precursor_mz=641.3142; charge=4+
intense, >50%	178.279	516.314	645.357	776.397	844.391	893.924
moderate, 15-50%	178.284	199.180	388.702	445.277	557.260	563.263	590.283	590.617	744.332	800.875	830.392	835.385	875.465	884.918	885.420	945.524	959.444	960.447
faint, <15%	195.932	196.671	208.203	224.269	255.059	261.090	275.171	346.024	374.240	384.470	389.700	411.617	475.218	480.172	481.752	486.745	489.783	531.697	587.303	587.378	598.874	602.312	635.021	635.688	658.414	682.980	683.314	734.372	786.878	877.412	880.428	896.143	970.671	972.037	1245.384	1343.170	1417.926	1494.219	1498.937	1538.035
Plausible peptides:
  TKEDIFQQMDHNLSVMEAAVQK: very strong, 99%
Modifications: none | Calculated mass: 2561.2254 Da | Explained intensity: 56% | Bond coverage: 12 of 21 | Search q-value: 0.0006 | Protein: Probable L-serine dehydratase, alpha chain (sdaAA, O34607) | Position in protein: 34-55 | Organism: Bacillus subtilis | Stretches of unproven order: T1-I5, M9-N12, Q21-K22
Marked peaks: internal ME at 261.090; y2 at 275.171; y3 at 374.240; y7++ at 388.702; y4 at 445.277; y9++ at 481.752; b8-H2O++ at 486.745; y5 at 516.314; b14+++ at 563.263; b5 at 587.303; y6 at 645.357; b17+++ at 682.980; b17+++ iso1 at 683.314; b6 at 734.372; b12++ at 744.332; y7 at 776.397; y14++ at 786.878; b13++ at 800.875; b14-H2O++ at 835.385; b14++ at 844.391; y8 at 875.465; b15-H2O++ at 884.918; b15-NH3++ at 885.420; b15++ at 893.924; b16++ at 959.444

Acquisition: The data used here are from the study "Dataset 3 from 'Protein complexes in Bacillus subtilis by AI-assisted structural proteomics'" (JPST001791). The sample was sourced from Bacillus subtilis subsp. subtilis str. 168. Conditions of this sample: strain: 168; material: cells, soluble proteome; treatment: in-cell crosslinking with DSSO; extract: crosslinked peptides enriched by cation exchange and size exclusion chromatography. The peptides come from proteins digested with trypsin. The mass spectrometer used for acquisition was Orbitrap Fusion Lumos.